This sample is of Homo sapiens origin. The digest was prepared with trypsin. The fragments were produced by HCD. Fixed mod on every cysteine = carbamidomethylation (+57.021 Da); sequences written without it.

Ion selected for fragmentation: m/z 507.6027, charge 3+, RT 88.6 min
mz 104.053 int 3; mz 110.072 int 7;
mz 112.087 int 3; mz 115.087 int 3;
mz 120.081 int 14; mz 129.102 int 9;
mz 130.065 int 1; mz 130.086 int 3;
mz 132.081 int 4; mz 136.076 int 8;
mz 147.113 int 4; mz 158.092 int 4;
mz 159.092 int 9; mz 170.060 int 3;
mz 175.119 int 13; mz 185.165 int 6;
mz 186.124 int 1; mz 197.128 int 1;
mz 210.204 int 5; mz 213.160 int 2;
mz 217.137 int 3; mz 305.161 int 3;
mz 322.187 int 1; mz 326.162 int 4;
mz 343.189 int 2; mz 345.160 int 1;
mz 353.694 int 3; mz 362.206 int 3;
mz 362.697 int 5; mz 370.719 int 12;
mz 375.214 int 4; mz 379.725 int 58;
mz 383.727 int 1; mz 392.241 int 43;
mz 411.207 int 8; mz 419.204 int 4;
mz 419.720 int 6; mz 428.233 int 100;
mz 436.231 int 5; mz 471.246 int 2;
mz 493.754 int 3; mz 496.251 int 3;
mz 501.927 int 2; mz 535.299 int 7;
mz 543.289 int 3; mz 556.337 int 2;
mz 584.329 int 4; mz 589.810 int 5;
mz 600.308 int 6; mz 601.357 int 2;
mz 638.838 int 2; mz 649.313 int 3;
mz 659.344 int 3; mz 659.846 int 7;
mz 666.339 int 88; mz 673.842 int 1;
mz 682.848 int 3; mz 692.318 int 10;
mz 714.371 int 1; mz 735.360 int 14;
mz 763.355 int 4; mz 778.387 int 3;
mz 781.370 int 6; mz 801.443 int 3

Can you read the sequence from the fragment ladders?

Converting the precursor at m/z 507.6027 (3+) to neutral mass gives 1519.786 Da.

y ladder from the C-terminus, baseline water + proton = 19.018:
y1 175.119: +156.101 = R
y2 322.187: +147.068 = F
y3 436.231: +114.044 = N
y4 535.299: +99.068 = V
y5 666.339: +131.040 = M
y6 781.370: +115.031 = a gap consistent with D
Last y ion to MH+: 739.42 = an unread stretch

In the b series, reading runs from the N-terminus and begins at a proton (1.007):
b2 343.189: +342.182 = a gap, perhaps R + W
b3 471.246: +128.057 = Q
b4 584.329: +113.083 = L/I

From b 584.329, y 781.370 and the neutral mass: 156.10 = R

That gives [342.182 Da]QLR[115.031 Da]MVNFR; these steps do not settle the rest. Read L as L or I.

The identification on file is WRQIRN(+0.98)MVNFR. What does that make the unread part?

342.182 = WR (calculated 342.180)
115.031 = N(+0.98) (calculated 115.027)
Total: 1519.783 Da calculated, 1519.786 Da from the precursor.

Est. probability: 0.99
Peak assignments:
m/z 175.119: y1+
m/z 322.187: y2+
m/z 436.231: y3+
m/z 535.299: y4+
m/z 666.339: y5+
m/z 781.370: y6+
m/z 589.810: y9++
m/z 343.189: b2+
m/z 471.246: b3+
m/z 584.329: b4+
m/z 370.719: b5++
m/z 428.233: b6++
m/z 493.754: b7++
m/z 543.289: b8++
m/z 600.308: b9++
m/z 673.842: b10++
m/z 158.092: y1-NH3+
m/z 305.161: y2-NH3+
m/z 419.204: y3-NH3+
m/z 649.313: y5-NH3+
m/z 659.344: y10-NH3++
m/z 326.162: b2-NH3+
m/z 362.206: b5-NH3++
m/z 419.720: b6-NH3++
m/z 556.337: a4+
m/z 501.927: precursor-NH3+++
m/z 345.160: internal-MVN
m/z 104.053: immonium M
m/z 112.087: immonium R-NH3
m/z 120.081: immonium F
m/z 159.092: immonium W